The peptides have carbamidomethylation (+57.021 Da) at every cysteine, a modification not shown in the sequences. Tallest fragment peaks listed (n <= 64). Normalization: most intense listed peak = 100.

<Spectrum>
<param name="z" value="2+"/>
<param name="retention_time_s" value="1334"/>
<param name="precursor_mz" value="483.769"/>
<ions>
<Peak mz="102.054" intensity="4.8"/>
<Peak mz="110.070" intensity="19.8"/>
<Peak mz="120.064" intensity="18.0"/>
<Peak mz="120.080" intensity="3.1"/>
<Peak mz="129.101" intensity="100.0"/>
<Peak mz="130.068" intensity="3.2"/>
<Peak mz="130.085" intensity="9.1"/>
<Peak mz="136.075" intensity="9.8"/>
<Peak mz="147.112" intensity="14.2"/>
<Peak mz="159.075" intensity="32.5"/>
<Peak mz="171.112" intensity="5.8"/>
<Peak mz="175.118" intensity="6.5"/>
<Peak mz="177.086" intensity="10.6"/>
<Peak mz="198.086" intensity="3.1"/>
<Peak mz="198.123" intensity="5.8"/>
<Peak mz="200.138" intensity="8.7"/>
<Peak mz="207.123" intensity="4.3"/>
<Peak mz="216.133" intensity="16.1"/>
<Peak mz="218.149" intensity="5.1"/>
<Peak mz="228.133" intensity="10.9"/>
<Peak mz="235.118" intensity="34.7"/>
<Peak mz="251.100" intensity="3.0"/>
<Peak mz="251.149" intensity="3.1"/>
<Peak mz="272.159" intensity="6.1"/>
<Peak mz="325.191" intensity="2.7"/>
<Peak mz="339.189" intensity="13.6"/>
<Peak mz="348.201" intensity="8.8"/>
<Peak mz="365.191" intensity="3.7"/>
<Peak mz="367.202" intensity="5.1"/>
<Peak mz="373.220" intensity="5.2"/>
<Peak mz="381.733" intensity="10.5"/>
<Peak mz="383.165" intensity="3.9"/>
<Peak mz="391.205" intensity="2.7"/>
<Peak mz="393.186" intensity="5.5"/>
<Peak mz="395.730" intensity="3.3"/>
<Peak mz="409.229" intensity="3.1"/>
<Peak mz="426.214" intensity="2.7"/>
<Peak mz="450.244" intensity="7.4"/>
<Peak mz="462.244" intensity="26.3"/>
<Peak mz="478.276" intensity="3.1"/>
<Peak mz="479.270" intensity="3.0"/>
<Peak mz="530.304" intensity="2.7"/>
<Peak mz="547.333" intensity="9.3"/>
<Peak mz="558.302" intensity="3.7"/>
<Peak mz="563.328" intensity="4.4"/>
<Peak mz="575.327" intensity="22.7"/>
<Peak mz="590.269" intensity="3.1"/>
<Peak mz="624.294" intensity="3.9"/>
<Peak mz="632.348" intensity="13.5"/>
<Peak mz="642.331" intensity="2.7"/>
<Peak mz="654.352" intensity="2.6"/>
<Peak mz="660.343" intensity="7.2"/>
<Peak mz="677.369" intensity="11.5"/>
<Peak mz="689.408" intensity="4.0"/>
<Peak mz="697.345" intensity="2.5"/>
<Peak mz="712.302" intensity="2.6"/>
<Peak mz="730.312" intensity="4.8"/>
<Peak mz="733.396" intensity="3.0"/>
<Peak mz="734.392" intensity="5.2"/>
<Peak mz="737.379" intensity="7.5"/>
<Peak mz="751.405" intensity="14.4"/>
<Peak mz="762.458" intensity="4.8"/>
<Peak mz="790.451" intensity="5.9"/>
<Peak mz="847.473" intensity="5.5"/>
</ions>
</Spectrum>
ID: SKPHLNIGT - 0.99
Modified residues: none
Chemical formula: C42H71N13O13
Cleavages seen: 7 of 8
Measured neutral mass: 965.523 Da
Specificity: one end was not made by the enzyme
Residues whose order the peaks leave open: S1-K2
What each peak is: 102.05 = y1-H2O; 110.07 = imm H; 120.06 = y1; 159.08 = y2-H2O; 177.09 = y2; 198.12 = b2-H2O; 216.13 = b2; 272.16 = y3-H2O; 339.19 = b6^2; 348.20 = int. PHL; 365.19 = int. HLN; 367.20 = y7-H2O^2; 395.73 = b7^2; 450.24 = b4; 462.24 = int. PHLN; 478.28 = int. HLNI; 563.33 = b5; 575.33 = int. PHLNI; 632.35 = int. PHLNIG; 654.35 = y6; 660.34 = b6-NH3; 677.37 = b6; 733.40 = y7-H2O; 751.41 = y7; 762.46 = a7; 790.45 = b7; 847.47 = b8

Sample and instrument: This sample is of Flavobacterium johnsoniae UW101 origin. Experimental condition: strain: UW101; material: soluble fraction; extract: SDS-PAGE gel bands, trypsin digest. Digestion was done with trypsin. Spectra from Orbitrap Fusion Lumos.